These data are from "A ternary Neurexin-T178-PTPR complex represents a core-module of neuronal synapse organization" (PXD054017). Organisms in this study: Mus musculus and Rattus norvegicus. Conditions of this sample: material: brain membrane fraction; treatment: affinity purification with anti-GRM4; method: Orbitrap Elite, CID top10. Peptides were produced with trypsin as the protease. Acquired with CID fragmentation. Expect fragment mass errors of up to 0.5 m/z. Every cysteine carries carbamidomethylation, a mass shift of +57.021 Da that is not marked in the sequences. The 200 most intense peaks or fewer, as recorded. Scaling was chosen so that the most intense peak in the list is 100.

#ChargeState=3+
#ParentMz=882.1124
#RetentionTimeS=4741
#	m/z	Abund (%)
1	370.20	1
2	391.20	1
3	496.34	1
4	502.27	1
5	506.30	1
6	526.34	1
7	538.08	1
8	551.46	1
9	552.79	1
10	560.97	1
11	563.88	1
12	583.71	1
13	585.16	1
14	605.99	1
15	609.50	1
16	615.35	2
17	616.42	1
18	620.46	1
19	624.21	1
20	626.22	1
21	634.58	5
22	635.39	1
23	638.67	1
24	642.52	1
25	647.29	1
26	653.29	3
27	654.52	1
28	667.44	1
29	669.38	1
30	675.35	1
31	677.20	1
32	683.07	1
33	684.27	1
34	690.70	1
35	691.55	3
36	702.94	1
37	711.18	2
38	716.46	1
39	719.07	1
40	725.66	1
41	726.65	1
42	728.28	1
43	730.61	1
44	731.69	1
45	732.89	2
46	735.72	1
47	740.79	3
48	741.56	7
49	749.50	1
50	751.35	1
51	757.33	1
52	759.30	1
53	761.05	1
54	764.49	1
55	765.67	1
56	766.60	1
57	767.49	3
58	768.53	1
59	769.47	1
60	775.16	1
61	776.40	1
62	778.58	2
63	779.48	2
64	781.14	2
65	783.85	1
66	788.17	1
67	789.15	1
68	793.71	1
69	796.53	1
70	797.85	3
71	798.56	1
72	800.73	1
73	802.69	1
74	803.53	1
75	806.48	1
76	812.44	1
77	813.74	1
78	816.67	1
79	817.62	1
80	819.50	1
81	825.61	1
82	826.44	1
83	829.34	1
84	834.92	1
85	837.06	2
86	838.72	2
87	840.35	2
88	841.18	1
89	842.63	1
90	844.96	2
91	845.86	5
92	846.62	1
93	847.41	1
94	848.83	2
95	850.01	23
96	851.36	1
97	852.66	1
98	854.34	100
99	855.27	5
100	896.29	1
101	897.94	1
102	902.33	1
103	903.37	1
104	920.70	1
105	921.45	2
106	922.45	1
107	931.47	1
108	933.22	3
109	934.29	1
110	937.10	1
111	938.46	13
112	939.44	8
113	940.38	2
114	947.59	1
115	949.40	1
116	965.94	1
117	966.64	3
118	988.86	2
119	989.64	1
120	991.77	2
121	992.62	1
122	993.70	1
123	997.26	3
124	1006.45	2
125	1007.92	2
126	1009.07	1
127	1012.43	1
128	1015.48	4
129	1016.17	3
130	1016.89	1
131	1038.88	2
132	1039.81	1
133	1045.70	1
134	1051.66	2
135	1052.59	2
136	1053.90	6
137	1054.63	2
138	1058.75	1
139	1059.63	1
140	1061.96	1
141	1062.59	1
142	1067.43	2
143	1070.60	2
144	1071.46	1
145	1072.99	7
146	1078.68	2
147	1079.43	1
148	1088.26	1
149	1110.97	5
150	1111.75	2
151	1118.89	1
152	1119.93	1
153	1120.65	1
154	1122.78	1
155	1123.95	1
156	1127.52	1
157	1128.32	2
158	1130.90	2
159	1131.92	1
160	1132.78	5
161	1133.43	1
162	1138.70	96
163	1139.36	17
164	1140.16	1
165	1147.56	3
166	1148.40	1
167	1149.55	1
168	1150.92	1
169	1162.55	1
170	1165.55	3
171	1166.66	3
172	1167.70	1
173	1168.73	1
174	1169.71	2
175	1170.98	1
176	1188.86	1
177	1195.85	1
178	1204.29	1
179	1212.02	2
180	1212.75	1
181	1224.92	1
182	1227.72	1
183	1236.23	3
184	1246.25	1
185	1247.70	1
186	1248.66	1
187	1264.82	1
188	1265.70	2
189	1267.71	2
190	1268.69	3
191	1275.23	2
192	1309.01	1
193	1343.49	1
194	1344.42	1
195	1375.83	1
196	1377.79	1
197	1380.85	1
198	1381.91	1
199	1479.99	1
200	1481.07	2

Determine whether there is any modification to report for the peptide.
The answer is no.

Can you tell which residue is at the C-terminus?
That is arginine (R).

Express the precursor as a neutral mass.
The m/z less the proton mass (1.00728), all multiplied by 3, is 2643.315 Da.

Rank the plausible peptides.
RTMIIYFDQVLVNIGNNFDSER
Estimated confidence: 0.98

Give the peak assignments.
{"634.58": "b10²⁺", "653.29": "y5", "767.49": "y6", "768.53": "y6 M+1", "854.34": "b14²⁺", "938.46": "y8", "1015.48": "y17²⁺", "1147.56": "y10-H2O", "1148.40": "y10-H2O M+1", "1165.55": "y10"}